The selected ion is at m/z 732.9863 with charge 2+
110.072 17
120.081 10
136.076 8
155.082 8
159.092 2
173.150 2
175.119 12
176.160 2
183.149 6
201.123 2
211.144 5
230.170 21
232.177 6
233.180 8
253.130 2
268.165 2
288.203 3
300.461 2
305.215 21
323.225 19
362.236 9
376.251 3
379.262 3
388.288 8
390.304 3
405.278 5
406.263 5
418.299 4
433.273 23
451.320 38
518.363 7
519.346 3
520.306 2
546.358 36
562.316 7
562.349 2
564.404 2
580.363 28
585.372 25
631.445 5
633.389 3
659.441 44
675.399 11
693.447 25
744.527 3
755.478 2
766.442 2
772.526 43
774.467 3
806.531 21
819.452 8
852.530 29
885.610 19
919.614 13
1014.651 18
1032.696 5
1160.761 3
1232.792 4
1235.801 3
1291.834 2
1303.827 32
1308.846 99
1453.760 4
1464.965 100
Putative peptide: [+304.2071]-GALLLLEK[+304.2071] 0.99
Calculated mass: 1463.9572 Da | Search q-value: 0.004 | Protein match: Rho guanine nucleotide exchange factor 11 (ARHGEF11, A0A9F5MYE5) | Location: 1271-1278 | Observed mass: 1463.958 Da | Residues whose order the peaks leave open: none
Peaks accounted for:
y1: 451.32
y2: 580.36
y3: 693.45
y4: 806.53
y5: 919.61
y6: 1032.70
b1: 362.24
b2: 433.27
b3: 546.36
b4: 659.44
b5: 772.53
b6: 885.61
b7: 1014.65
y2-18: 562.35
a2: 405.28
a3: 518.36
a4: 631.45
a5: 744.53
parent: 1464.97
tag ion: 305.22

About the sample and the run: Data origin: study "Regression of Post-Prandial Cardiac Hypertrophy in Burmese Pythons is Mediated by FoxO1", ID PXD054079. The biological material was derived from Python bivittatus. Sample details: material: heart ventricle tissue; mixed: pooled feeding timepoints (TMT multiplex). Peptides were generated by digestion with trypsin. Spectra from Q Exactive HF-X. Fragment peaks have been charge-reduced to 1+ wherever their charge could be determined.